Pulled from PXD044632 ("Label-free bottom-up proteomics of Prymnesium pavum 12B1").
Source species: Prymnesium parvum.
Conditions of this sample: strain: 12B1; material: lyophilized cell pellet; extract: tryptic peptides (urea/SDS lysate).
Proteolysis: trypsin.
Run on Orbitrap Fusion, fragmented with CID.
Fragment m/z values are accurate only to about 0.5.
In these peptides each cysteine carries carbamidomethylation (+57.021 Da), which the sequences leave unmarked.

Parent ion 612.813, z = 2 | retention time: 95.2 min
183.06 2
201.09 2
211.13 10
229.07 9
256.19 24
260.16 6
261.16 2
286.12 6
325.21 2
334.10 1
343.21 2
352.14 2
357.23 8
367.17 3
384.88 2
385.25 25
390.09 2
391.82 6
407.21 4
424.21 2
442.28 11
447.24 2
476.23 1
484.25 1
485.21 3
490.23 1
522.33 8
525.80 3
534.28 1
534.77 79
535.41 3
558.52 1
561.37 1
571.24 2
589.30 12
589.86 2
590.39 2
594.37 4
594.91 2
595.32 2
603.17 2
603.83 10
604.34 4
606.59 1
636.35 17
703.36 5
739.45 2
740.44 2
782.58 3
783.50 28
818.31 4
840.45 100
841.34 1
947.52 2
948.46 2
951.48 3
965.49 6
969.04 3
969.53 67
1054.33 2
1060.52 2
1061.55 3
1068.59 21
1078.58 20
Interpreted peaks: {"260.16": "y2", "407.21": "y3", "522.33": "y4", "636.35": "y5", "783.50": "y6", "840.45": "y7", "969.53": "y8", "485.21": "y8 2+", "1068.59": "y9", "534.77": "y9 2+", "256.19": "b3", "385.25": "b4", "442.28": "b5", "589.30": "b6", "703.36": "b7", "818.31": "b8", "965.49": "b9", "1078.58": "b10", "951.48": "y8-H2O", "525.80": "y9-H2O 2+", "367.17": "b4-H2O", "424.21": "b5-H2O", "571.24": "b6-H2O", "1061.55": "b10-NH3", "357.23": "a4", "603.83": "parent-H2O 2+", "841.34": "y7 isotope"}
ID: GVVEGFNDFLK, probability 99%
Modified residues: none
Calculated monoisotopic mass: 1223.6186 Da
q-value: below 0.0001
Taxon: Prymnesium parvum
Observed mass: 1223.611 Da